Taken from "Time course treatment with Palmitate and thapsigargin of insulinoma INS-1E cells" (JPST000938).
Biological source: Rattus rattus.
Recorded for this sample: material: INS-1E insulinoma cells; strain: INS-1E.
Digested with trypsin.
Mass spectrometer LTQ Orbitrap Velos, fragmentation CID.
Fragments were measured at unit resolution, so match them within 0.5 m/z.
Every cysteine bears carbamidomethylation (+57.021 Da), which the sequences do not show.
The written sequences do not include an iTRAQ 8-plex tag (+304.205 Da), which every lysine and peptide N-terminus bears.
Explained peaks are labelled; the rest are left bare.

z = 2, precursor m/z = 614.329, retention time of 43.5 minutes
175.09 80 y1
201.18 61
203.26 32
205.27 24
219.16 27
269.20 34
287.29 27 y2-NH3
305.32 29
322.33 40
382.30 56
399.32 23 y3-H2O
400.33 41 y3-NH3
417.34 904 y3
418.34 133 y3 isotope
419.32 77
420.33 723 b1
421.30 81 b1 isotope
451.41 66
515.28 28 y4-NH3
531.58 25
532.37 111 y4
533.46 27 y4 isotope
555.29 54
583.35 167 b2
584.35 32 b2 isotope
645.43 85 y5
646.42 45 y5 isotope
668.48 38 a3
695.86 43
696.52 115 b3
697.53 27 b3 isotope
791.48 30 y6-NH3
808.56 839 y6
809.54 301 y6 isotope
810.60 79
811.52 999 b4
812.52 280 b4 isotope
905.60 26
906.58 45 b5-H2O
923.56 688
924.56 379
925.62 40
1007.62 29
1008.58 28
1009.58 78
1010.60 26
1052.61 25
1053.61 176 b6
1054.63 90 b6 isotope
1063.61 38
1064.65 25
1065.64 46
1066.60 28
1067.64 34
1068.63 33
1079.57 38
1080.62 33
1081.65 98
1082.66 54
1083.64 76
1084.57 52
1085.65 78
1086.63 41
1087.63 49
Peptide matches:
* DYLDLER, 0.99
Modifications: only the fixed ones
Molecular formula: C47[13C]7H86N13[15N]O18
Calculated mass: 1226.6450 Da
Intensity explained: 67%
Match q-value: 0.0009
Protein: HEXIM P-TEFb complex subunit 2 (Hexim2, A6HJQ2)
Location: 215-221
Measured neutral mass: 1226.643 Da
Order not shown by the fragments: L5-E6